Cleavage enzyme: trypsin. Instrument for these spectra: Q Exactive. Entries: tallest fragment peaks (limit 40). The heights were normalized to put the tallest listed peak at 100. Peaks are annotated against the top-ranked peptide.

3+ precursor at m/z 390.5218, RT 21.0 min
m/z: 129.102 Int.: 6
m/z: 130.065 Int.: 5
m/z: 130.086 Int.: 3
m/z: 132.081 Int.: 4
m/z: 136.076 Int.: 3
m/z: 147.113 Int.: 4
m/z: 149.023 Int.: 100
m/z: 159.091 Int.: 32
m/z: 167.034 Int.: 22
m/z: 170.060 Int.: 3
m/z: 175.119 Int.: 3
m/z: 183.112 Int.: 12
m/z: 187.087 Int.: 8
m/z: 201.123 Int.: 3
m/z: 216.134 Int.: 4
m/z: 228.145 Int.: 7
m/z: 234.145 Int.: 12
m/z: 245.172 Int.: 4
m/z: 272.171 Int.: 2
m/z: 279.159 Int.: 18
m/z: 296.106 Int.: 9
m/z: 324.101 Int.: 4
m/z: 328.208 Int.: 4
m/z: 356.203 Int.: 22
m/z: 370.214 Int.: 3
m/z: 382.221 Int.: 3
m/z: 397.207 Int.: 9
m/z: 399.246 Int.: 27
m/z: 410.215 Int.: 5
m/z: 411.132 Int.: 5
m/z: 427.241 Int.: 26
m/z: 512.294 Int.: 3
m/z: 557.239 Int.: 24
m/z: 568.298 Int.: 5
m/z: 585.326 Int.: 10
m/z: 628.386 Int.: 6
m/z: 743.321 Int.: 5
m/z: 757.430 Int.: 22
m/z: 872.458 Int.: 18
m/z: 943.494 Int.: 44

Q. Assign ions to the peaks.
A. 147.113 y1+ +K, 234.145 y2+ +S, 397.207 y3+ +Y, 557.239 y4+ +C[Carbamidomethyl], 743.321 y5+ +W, 228.145 b2+ +RA, 356.203 b3+ +Q, 427.241 b4+ +A, 129.102 y1-H2O+, 130.086 y1-NH3+, 216.134 y2-H2O+, 410.215 b4-NH3+, 328.208 a3+, 399.246 a4+, 411.132 internal C[Carbamidomethyl]YS, 136.076 immonium Y, 159.091 immonium W

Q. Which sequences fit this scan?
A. RAQAWC[Carbamidomethyl]YSK
Est. probability: 99%

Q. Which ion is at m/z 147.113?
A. That peak, m/z 147.113, is y1+: the last residue (K), charge 1+.

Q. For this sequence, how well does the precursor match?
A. That is an error of -1.0 ppm, since the calculated m/z is 390.5222.

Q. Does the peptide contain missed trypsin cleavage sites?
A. 1, on the C-terminal side of R1.

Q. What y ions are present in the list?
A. y1, y2, y3, y4 and y5.